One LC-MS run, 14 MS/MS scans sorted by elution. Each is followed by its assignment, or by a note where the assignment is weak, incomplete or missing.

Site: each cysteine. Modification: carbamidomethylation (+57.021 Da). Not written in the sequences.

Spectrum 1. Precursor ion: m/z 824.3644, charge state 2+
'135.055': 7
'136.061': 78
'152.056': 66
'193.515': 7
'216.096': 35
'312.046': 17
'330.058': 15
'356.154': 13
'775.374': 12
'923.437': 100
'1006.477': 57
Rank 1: SQSAAVT(+79.97)PSSTTSSTR
Conf.: 0.60
Alternative assignments: none of these (0.40)
Fragment matches: 923.437 [y9] | 216.096 [b2 +SQ] | 1006.477 [y10-H3PO4] | 356.154 [b4-H2O] | 775.374 [parent-H3PO4^2]

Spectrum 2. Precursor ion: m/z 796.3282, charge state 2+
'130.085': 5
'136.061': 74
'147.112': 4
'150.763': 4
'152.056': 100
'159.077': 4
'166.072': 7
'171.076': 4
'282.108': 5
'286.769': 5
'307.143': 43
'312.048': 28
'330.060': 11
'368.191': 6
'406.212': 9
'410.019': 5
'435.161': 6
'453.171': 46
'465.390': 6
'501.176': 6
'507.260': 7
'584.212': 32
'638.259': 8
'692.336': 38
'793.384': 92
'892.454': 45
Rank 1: ES(+79.97)TGNMVTGQTVCK
Conf.: 0.50
Alternative assignments: EST(+79.97)GNMVTGQTVCK (0.45)
The peaks do not settle the modification site.
Protein match: Condensin complex subunit 1 (NCAPD2, Q15021); Organism: Homo sapiens
Fragment matches for the first candidate: 147.112 [y1 +K] | 307.143 [y2 +C] | 406.212 [y3 +V] | 507.260 [y4 +T] | 692.336 [y6 +GQ] | 793.384 [y7 +T] | 892.454 [y8 +V] | 130.085 [y1-NH3] | 159.077 [internal-TG]

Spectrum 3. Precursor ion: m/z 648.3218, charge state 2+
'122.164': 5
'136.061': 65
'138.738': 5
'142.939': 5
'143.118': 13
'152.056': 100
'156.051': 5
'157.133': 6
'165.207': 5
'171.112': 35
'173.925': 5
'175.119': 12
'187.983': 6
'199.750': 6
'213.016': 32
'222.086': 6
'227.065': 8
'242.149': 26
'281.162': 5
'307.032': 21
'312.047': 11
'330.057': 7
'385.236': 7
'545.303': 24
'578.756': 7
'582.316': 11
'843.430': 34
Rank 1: AVAITQS(+79.97)PSSVR
Conf.: 0.65
Alternative assignments: AVAIT(+79.97)QSPSSVR (0.25)
The peaks do not settle the modification site.
Protein match: Zinc finger protein 40 (HIVEP1, P15822); Organism: Homo sapiens
Fragment matches for the first candidate: 175.119 [y1 +R] | 545.303 [y5] | 171.112 [b2 +AV] | 242.149 [b3 +A] | 843.430 [y8-H3PO4] | 143.118 [a2]

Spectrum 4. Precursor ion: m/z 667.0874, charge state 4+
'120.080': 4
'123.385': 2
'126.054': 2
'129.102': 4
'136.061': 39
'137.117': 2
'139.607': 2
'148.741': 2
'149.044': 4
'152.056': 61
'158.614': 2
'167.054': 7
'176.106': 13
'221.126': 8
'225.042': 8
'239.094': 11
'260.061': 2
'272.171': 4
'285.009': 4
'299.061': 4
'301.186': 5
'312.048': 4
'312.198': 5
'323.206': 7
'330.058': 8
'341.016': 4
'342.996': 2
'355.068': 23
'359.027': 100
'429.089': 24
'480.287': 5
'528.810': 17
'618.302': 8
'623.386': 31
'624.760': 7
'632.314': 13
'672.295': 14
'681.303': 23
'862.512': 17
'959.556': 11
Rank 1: FTPPAESGS(+79.97)PSKETLPPPAAPPKPGK
Conf.: 0.25
Alternative assignments: FT(+79.97)PPAESGSPSKETLPPPAAPPKPGK (0.10); FTPPAESGSPSKET(+79.97)LPPPAAPPKPGK (0.10); FTPPAESGSPS(+79.97)KETLPPPAAPPKPGK (0.05); none of these (0.50)
The peaks do not settle the modification site.
Fragment matches for the first candidate: 301.186 [y3 +PGK] | 623.386 [y6 +PPK] | 312.198 [y6^2] | 862.512 [y9 +PAA] | 959.556 [y10 +P] | 480.287 [y10^2] | 528.810 [y11^2 +P] | 129.102 [y1-H2O] | 624.760 [b12-H2O^2] | 221.126 [a2] | 323.206 [internal-PPK] | 120.080 [immonium F]

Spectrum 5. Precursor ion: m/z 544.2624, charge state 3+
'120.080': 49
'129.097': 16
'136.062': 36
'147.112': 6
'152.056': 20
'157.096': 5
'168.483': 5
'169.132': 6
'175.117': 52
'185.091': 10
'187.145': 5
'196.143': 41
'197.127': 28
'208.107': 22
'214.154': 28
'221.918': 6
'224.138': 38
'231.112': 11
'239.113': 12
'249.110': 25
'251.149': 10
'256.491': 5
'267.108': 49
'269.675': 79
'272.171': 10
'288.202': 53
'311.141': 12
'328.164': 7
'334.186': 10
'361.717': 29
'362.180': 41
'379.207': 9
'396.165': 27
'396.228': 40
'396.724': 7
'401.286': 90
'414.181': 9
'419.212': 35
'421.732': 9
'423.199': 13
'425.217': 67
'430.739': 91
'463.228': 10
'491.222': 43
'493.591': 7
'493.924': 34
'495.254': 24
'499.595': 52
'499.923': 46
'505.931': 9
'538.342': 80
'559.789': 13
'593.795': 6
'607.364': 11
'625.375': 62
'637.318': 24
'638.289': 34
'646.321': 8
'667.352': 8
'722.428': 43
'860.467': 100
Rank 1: QLHEFSS(+79.97)PSHLLR
Conf.: 0.95
Alternative assignments: none found
Modifications: phosphorylation on S7; Formula: C69H108N21O23P; Theoretical neutral mass: 1629.7665 Da; Mass error: -0.7 ppm; Cleavages seen: 8 of 12; Protein match: Tumor protein 63 (TP63, Q9H3D4); Organism: Homo sapiens
Fragment matches: 175.117 [y1 +R] | 288.202 [y2 +L] | 401.286 [y3 +L] | 538.342 [y4 +H] | 269.675 [y4^2] | 625.375 [y5 +S] | 722.428 [y6 +P] | 361.717 [y6^2] | 379.207 [b3 +QLH] | 328.164 [b5^2 +EF] | 607.364 [y5-H2O] | 396.228 [y7-H3PO4^2] | 646.321 [y11-H3PO4^2] | 224.138 [b2-H2O] | 362.180 [b3-NH3] | 491.222 [b4-NH3] | 638.289 [b5-NH3] | 214.154 [a2] | 157.096 [internal-PS-CO] | 185.091 [internal-PS] | 239.113 [internal-HE-CO] | 251.149 [internal-LH] | 267.108 [internal-HE] | 120.080 [immonium F]

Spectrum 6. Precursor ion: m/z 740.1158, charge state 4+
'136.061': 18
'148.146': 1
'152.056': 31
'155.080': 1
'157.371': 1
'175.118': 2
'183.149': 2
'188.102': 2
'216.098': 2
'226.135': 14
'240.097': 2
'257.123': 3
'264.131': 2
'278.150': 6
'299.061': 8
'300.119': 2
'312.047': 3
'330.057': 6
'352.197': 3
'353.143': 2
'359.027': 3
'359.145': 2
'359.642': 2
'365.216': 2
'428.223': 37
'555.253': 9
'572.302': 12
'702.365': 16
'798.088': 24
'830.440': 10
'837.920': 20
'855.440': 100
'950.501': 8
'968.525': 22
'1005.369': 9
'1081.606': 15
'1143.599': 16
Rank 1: ASET(+79.97)PPPVAQPKPEAPHPGLETTLQER
Conf.: 0.45
Alternative assignments: AS(+79.97)ETPPPVAQPKPEAPHPGLETTLQER (0.15); none of these (0.40)
The peaks do not settle the modification site.
Fragment matches for the first candidate: 175.118 [y1 +R] | 1143.599 [y10] | 572.302 [y10^2] | 837.920 [y15^2] | 950.501 [y17^2 +PK] | 798.088 [y22^3] | 830.440 [y23^3 +P] | 365.216 [internal-PPVA]

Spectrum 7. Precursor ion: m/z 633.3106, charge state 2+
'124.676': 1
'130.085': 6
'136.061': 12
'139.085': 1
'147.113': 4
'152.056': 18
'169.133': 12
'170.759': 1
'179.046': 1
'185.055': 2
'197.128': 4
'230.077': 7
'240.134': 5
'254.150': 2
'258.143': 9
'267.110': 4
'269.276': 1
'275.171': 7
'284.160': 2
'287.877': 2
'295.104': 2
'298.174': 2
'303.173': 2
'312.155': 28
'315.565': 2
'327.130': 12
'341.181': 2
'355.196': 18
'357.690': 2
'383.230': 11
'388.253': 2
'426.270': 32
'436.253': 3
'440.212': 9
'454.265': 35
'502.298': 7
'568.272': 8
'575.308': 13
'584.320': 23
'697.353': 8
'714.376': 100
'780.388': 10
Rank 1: T(+79.97)ITGVPDNIQK
Conf.: 0.95
Alternative assignments: TIT(+79.97)GVPDNIQK (0.05)
The peaks do not settle the modification site.
Modifications: phosphorylation on T1; Formula: C51H89N14O21P; Theoretical neutral mass: 1264.6064 Da; Mass error: +0.2 ppm; Cleavages seen: 6 of 10; Protein match: Isoform 2 of NHS-like protein 1 (NHSL1, Q5SYE7-2); Organism: Homo sapiens
Fragment matches for the first candidate: 147.113 [y1 +K] | 275.171 [y2 +Q] | 388.253 [y3 +I] | 502.298 [y4 +N] | 714.376 [y6 +PD] | 357.690 [y6^2] | 295.104 [b2 +T(+79.97)I] | 130.085 [y1-NH3] | 258.143 [y2-NH3] | 697.353 [y6-NH3] | 197.128 [b2-H3PO4] | 298.174 [b3-H3PO4] | 355.196 [b4-H3PO4] | 454.265 [b5-H3PO4] | 780.388 [b8-H3PO4] | 267.110 [a2] | 584.320 [parent-H3PO4^2] | 230.077 [internal-DN] | 254.150 [internal-GVP] | 312.155 [internal-VPD] | 327.130 [internal-PDN] | 440.212 [internal-PDNI] | 568.272 [internal-PDNIQ]

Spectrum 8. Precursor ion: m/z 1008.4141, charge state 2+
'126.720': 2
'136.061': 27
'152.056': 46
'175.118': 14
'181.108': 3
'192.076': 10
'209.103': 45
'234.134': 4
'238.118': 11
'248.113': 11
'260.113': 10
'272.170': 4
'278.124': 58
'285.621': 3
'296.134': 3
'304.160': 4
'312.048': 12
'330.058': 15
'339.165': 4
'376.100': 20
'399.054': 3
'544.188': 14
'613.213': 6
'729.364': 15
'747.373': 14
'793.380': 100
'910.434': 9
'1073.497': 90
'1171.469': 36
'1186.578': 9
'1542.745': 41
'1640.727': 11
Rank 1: AHS(+79.97)PASTLPNS(+79.97)PGSTFER
Conf.: 0.90
Alternative assignments: none found
Modifications: phosphorylation on S3 and phosphorylation on S11; Formula: C79H124N24O34P2; Theoretical neutral mass: 2014.8187 Da; Mass error: -2.5 ppm; Cleavages seen: 7 of 17; Protein match: Collagen alpha-1(XVII) chain (COL17A1, Q9UMD9); Organism: Homo sapiens
Fragment matches: 175.118 [y1 +R] | 304.160 [y2 +E] | 793.380 [y7] | 1171.469 [y10 +PNS(+79.97)] | 1640.727 [y15] | 209.103 [b2 +AH] | 376.100 [b3 +S(+79.97)] | 544.188 [b5 +PA] | 1073.497 [y10-H3PO4] | 1186.578 [y11-H3PO4] | 1542.745 [y15-H3PO4] | 278.124 [b3-H3PO4] | 613.213 [b6-H2O] | 747.373 [b8-H3PO4] | 181.108 [a2]

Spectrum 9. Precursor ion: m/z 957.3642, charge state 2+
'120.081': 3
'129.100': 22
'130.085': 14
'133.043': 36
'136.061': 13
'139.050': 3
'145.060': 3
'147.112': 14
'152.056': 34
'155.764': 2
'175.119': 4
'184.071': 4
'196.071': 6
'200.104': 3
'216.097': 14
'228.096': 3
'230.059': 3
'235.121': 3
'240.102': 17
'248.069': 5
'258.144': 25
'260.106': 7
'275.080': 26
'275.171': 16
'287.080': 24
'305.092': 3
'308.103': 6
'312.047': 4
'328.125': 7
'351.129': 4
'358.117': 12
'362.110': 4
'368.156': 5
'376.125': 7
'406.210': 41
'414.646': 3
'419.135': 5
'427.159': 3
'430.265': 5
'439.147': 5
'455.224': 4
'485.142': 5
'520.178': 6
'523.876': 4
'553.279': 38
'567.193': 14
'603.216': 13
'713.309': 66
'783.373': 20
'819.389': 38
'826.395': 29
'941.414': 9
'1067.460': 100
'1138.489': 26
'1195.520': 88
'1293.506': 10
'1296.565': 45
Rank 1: GSCNTTGAGS(+79.97)DICFMQK
Conf.: 0.99
Alternative assignments: none found
Modifications: phosphorylation on S10; Formula: C72H117N22O31PS3; Theoretical neutral mass: 1912.7155 Da; Mass error: -0.9 ppm; Cleavages seen: 12 of 16; Protein match: Plakophilin-1 (PKP1, Q13835); Organism: Homo sapiens
Fragment matches: 147.112 [y1 +K] | 275.171 [y2 +Q] | 406.210 [y3 +M] | 553.279 [y4 +F] | 713.309 [y5 +C] | 826.395 [y6 +I] | 941.414 [y7 +D] | 1293.506 [y11] | 145.060 [b2 +GS] | 305.092 [b3 +C] | 419.135 [b4 +N] | 520.178 [b5 +T] | 129.100 [y1-H2O] | 130.085 [y1-NH3] | 258.144 [y2-NH3] | 1067.460 [y9-H3PO4] | 1138.489 [y10-H3PO4] | 1195.520 [y11-H3PO4] | 1296.565 [y12-H3PO4] | 287.080 [b3-H2O] | 603.216 [b6-H2O] | 216.097 [internal-NT] | 230.059 [internal-SC-H2O] | 248.069 [internal-SC] | 260.106 [internal-MQ] | 275.080 [internal-CN] | 308.103 [internal-CF] | 358.117 [internal-CNT-H2O] | 362.110 [internal-SCN] | 376.125 [internal-CNT] | 439.147 [internal-CFM] | 120.081 [immonium F] | 133.043 [immonium C(cam)]

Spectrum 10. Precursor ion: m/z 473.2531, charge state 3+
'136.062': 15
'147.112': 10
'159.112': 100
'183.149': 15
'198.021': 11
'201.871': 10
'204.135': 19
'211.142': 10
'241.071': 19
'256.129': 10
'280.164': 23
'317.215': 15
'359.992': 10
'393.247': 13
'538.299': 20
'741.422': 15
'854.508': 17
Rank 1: SVS(+79.97)PLLSTHVLGK
Conf.: 0.80
Alternative assignments: S(+79.97)VSPLLSTHVLGK (0.20)
The peaks do not settle the modification site.
Protein match: Myb/SANT-like DNA-binding domain-containing protein 3 (MSANTD3, Q96H12); Organism: Homo sapiens
Fragment matches for the first candidate: 147.112 [y1 +K] | 204.135 [y2 +G] | 317.215 [y3 +L] | 159.112 [y3^2] | 741.422 [y7] | 854.508 [y8 +L] | 256.129 [b3-H3PO4] | 183.149 [internal-PL-CO] | 211.142 [internal-PL]

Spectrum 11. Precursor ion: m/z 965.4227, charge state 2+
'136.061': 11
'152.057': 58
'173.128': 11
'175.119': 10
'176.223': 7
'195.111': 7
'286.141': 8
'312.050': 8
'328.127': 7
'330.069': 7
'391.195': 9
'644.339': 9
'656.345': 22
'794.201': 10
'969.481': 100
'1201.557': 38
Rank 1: SNSGLATYS(+79.97)PPMGPVSER
Conf.: 0.85
Alternative assignments: none of these (0.15)
Modifications: phosphorylation on S9; Formula: C78H125N22O31PS; Theoretical neutral mass: 1928.8339 Da; Mass error: -1.6 ppm; Cleavages seen: 4 of 17; Protein match: Neurofibromin (NF1, P21359); Organism: Homo sapiens
Fragment matches: 175.119 [y1 +R] | 391.195 [y3 +SE] | 644.339 [y6 +GPV] | 969.481 [y9 +PPM] | 1201.557 [y11-H3PO4] | 328.127 [b4-H2O] | 195.111 [internal-PP]

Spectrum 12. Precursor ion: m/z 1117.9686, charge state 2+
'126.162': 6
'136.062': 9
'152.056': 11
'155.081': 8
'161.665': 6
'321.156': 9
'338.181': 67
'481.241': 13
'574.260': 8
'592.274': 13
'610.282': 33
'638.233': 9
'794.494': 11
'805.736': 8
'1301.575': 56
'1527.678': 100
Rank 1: GPVS(+79.97)GTEPEPVYSMEAADYR
Conf.: 0.50
Alternative assignments: GPVSGT(+79.97)EPEPVYSMEAADYR (0.40)
The peaks do not settle the modification site.
Protein match: Src substrate cortactin (CTTN, Q14247); Organism: Homo sapiens
Fragment matches for the first candidate: 338.181 [y2 +YR] | 1301.575 [y11] | 1527.678 [y13 +PE] | 155.081 [b2 +GP] | 321.156 [y2-NH3] | 481.241 [b6-H3PO4] | 610.282 [b7-H3PO4]

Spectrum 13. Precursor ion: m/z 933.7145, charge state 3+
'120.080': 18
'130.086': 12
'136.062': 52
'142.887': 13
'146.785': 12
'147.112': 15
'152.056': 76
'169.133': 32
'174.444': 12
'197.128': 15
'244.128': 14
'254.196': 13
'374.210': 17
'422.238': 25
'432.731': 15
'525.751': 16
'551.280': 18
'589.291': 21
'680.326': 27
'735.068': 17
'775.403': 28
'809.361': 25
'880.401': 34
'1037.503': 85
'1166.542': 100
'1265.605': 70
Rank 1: TTQSM(+15.99)QDFPVVDS(+79.97)EEEAEEEFQK
Conf.: 0.40
Alternative assignments: TTQS(+79.97)M(+15.99)QDFPVVDSEEEAEEEFQK (0.20); T(+79.97)TQSM(+15.99)QDFPVVDSEEEAEEEFQK (0.15); TT(+79.97)QSM(+15.99)QDFPVVDSEEEAEEEFQK (0.10)
The peaks do not settle the modification site.
Protein match: Tuftelin-interacting protein 11 (TFIP11, Q9UBB9); Organism: Homo sapiens
Fragment matches for the first candidate: 147.112 [y1 +K] | 422.238 [y3 +FQ] | 551.280 [y4 +E] | 680.326 [y5 +E] | 809.361 [y6 +E] | 880.401 [y7 +A] | 130.086 [y1-NH3] | 120.080 [immonium F]

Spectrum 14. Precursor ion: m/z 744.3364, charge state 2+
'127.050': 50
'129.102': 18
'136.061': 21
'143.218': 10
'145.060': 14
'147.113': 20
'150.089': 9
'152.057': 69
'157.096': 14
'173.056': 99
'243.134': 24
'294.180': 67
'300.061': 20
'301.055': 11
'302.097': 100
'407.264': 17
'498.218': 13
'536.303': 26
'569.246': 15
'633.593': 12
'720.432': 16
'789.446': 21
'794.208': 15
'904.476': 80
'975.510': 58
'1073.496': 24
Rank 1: GDELADS(+79.97)ALEIFK
Conf.: 0.99
Alternative assignments: none found
Modifications: phosphorylation on S7; Formula: C62H99N14O26P; Theoretical neutral mass: 1486.6593 Da; Mass error: -0.7 ppm; Cleavages seen: 8 of 12; Protein match: Transforming growth factor-beta-induced protein ig-h3 (TGFBI, Q15582); Organism: Homo sapiens
Fragment matches: 147.113 [y1 +K] | 294.180 [y2 +F] | 407.264 [y3 +I] | 536.303 [y4 +E] | 720.432 [y6 +AL] | 1073.496 [y9 +ADS(+79.97)] | 173.056 [b2 +GD] | 302.097 [b3 +E] | 129.102 [y1-H2O] | 789.446 [y7-H3PO4] | 904.476 [y8-H3PO4] | 975.510 [y9-H3PO4] | 145.060 [a2] | 243.134 [internal-EL]

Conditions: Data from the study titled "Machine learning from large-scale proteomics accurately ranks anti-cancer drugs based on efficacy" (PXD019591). The material is from Homo sapiens. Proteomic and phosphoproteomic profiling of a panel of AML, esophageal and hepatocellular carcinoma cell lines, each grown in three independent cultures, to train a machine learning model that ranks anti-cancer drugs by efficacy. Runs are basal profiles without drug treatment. The sample: material: cancer cell line. The digestion used trypsin. Source instrument: Q Exactive Plus.